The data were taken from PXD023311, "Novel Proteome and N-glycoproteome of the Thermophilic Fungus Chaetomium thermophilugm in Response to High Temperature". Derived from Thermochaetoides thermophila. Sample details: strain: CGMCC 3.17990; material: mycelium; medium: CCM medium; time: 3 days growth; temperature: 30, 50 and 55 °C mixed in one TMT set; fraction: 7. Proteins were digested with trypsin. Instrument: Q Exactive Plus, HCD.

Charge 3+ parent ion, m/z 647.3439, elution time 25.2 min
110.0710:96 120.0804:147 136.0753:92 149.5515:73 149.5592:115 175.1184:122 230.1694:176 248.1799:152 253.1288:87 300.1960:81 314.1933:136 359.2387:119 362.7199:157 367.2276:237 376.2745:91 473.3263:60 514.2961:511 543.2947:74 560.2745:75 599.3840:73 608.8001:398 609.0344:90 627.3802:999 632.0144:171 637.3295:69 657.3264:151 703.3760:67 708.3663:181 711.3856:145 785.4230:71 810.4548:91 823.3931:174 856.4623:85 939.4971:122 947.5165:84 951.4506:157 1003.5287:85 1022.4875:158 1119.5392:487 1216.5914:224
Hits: {"[TMT6plex]-HFLPPPAQDAYDALR": 0.99}
Mods: a TMT 6/10/11-plex tag on the N-terminus; Elemental formula: C87[13C]4H135N22[15N]O24; Theoretical neutral mass: 1939.0155 Da; Mass error: -2.9 ppm; Share of listed intensity explained: 74%; Bond coverage: 12 of 14; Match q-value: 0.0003; Taxon: Chaetomium thermophilum; Stretches of unproven order: Y11-D12, A13-L14
What each peak is:
b(3) 627.3802
b(2) 514.2961
y(10) 1119.5392
y(11) 2+ 608.8001
b(1) 367.2276
y(11) 1216.5914
y(6) 708.3663
whole tag 230.1694
y(7) 823.3931
y(9) 1022.4875
y(8) 951.4506
b(4) 2+ 362.7199
y(12) 2+ 657.3264
imm. F 120.0804
b(3) 2+ 314.1933
y(1) 175.1184
y(3) 359.2387
imm. H 110.0710
imm. Y 136.0753
y(10) 2+ 560.2745
a(3) 599.3840
y(5) 637.3295